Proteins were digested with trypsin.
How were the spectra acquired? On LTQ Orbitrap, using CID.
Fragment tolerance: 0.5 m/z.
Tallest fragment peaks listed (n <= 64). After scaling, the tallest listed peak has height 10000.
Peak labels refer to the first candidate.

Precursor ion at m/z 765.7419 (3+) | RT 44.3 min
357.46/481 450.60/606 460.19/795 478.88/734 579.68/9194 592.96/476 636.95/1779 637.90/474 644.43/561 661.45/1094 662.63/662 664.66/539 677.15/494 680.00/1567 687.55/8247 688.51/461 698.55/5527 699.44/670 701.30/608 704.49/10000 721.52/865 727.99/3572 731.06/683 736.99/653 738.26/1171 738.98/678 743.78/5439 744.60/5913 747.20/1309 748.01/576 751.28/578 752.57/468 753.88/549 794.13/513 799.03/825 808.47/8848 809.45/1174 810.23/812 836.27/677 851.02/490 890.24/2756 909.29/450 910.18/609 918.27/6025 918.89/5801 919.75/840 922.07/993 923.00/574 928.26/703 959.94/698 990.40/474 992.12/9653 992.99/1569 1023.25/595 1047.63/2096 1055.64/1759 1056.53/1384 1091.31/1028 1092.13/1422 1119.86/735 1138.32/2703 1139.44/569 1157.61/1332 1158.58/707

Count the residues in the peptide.
Number of residues: 20.

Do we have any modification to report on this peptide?
Yes: oxidation on M4.

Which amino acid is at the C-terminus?
Arginine (R).

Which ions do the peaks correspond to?
460.19: b4 | 579.68: y10(2+) | 636.95: y11(2+) | 680.00: b6 | 687.55: y12(2+) | 704.49: y18(3+) | 727.99: y19(3+) | 743.78: y13(2+) | 747.20: y6 | 748.01: y6 isotope | 808.47: y14(2+) | 890.24: y15(2+) | 918.27: y16(2+) | 922.07: b8 | 923.00: b8 isotope | 992.12: y17(2+) | 1023.25: b9 | 1055.64: y18(2+) | 1091.31: y19(2+) | 1138.32: b10 | 1139.44: b10 isotope | 1157.61: y10 | 1158.58: y10 isotope

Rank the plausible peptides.
IAQM(+15.99)GYEITDPAEIKILFAR
Confidence: 99%
Alternatives: -

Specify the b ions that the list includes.
b4, b6, b8, b9 and b10.

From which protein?
2-isopropylmalate synthase (leuA, A0A2T5IAV5), residues 343 to 362.